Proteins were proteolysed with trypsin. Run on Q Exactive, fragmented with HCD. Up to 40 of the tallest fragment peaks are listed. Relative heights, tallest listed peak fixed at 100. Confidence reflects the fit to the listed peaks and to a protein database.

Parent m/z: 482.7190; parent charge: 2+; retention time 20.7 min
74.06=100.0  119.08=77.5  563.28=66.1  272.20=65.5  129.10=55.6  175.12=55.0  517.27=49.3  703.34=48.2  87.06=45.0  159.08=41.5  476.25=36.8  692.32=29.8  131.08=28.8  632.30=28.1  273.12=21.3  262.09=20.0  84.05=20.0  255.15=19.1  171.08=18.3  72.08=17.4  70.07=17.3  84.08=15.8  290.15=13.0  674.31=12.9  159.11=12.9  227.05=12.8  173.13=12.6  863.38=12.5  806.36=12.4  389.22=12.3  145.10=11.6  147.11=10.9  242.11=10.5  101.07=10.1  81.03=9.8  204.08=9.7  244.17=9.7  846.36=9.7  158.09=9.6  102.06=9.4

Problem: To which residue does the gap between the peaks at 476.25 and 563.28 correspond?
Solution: The spacing comes out at 87.03. That corresponds to serine (S), residue mass 87.03.

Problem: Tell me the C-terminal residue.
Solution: Arginine, written R.

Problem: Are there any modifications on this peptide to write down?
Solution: None to report.

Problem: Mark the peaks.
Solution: y1+ +R (175.12), y2+ +D (290.15), y3+ +V (389.22), y4+ +S (476.25), y5+ +S (563.28), y6+ +E (692.32), y7+ +N (806.36), y8+ +G (863.38), b2+ +TG (159.08), b3+ +N (273.12), y1-NH3+ (158.09), y6-H2O+ (674.31), y8-NH3+ (846.36), a1+ (74.06), a2+ (131.08), immonium V (72.08), immonium E-H2O (84.05), immonium N (87.06), immonium E (102.06)

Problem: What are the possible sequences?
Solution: TGNESSVDR (fairly high)

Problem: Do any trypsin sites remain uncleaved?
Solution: None.